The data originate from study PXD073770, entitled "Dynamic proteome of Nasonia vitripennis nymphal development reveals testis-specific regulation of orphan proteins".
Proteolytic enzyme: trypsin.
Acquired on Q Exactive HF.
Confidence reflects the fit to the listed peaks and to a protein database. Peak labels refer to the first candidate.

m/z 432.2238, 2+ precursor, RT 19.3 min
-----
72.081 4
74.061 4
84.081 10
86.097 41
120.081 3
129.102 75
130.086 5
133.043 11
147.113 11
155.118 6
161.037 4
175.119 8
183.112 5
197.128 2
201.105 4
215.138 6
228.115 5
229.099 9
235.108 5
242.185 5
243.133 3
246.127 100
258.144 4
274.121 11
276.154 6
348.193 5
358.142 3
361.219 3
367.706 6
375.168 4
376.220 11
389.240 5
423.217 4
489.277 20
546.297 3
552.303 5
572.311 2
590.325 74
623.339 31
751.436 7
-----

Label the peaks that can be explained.
175.119 y1; 361.219 y3; 489.277 y5; 590.325 y6; 274.121 b2; 375.168 b3; 572.311 y6-H2O; 133.043 a1; 246.127 a2; 423.217 p-H2O(2+); 197.128 internal-IT-H2O; 215.138 internal-IT; 258.144 internal-ASV; 72.081 Imm-V; 74.061 Imm-T; 86.097 Imm-L/I

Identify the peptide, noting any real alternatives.
C[Carbamidomethyl]ITGASVR
Certainty: confident, 98%
Not ruled out: n/a

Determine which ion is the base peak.
What appears at m/z 246.127 is a2, namely the first 2 residues (CI), charge 1+, minus CO.

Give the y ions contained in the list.
y1, y3, y5 and y6.

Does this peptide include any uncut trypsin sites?
None.